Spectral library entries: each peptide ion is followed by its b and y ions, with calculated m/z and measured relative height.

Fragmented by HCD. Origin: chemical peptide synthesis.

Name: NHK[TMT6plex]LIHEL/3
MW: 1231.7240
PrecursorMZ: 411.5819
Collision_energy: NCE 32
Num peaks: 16
132.102 31 y1
252.109 73 b2
261.145 4 y2
305.187 99 b3(2+)
361.729 100 b4(2+)
398.203 48 y3
418.271 58 b5(2+)
486.801 34 b6(2+)
491.318 31 y6(2+)
511.287 10 y4
551.322 11 b7(2+)
559.848 6 y7(2+)
609.367 8 b3
624.372 12 y5
722.451 18 b4
835.535 24 b5

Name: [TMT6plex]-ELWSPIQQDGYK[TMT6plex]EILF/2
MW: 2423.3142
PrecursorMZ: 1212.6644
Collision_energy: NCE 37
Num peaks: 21
359.213 96 b1
472.297 100 b2
658.376 69 b3
745.408 66 b4
842.461 5 b5
878.555 13 y5
952.520 17 b12(2+)
955.545 12 b6
1017.041 34 b13(2+)
1041.618 3 y6
1073.583 13 b14(2+)
1083.604 8 b7
1098.640 28 y7
1130.125 6 b15(2+)
1211.662 4 b8
1213.667 8 y8
1326.689 10 b9
1341.725 4 y9
1469.784 3 y10
1679.921 5 y12
1766.953 3 y13

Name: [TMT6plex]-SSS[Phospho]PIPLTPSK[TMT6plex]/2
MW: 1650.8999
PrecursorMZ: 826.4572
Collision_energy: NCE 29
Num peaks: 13
317.202 13 b1
376.276 15 y1
404.234 11 b2
463.308 2 y2
560.361 82 y3
571.233 8 b3
661.408 28 y4
774.492 3 y5
781.369 30 b5
871.545 100 y6
984.629 3 y7
991.506 3 b7
1081.682 48 y8

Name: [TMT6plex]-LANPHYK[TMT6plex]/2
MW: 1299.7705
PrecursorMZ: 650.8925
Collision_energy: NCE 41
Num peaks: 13
343.254 76 b1
376.276 90 y1
387.229 10 y4(2+)
414.291 56 b2
528.334 100 b3
539.339 82 y2
625.387 13 b4
676.398 30 y3
762.446 23 b5
773.451 70 y4
887.494 8 y5
925.509 5 b6
958.531 15 y6

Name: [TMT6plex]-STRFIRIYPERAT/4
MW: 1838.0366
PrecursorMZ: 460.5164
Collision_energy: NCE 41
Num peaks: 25
120.066 18 y1
191.103 3 y2
287.153 12 y5(2+)
287.679 31 b3(2+)
317.202 18 b1
330.873 43 b6(3+)
347.204 19 y3
361.213 15 b4(2+)
368.568 8 b7(3+)
417.755 71 b5(2+)
418.250 26 b2
422.922 26 b8(3+)
455.273 7 b9(3+)
476.246 21 y4
495.806 11 b6(2+)
498.287 33 b10(3+)
508.288 6 y12(3+)
552.348 3 b7(2+)
559.819 8 y9(2+)
573.299 100 y5
633.354 14 y10(2+)
736.362 15 y6
746.927 12 b10(2+)
834.503 4 b5
849.446 7 y7

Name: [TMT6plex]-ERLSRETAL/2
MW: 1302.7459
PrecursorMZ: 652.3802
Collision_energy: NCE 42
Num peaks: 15
132.102 45 y1
203.139 45 y2
304.187 8 y3
359.213 55 b1
436.269 66 b5(2+)
473.277 84 y8(2+)
500.790 38 b6(2+)
515.314 36 b2
551.314 60 b7(2+)
586.833 100 b8(2+)
589.330 16 y5
676.362 40 y6
715.430 23 b4
789.446 45 y7
945.548 17 y8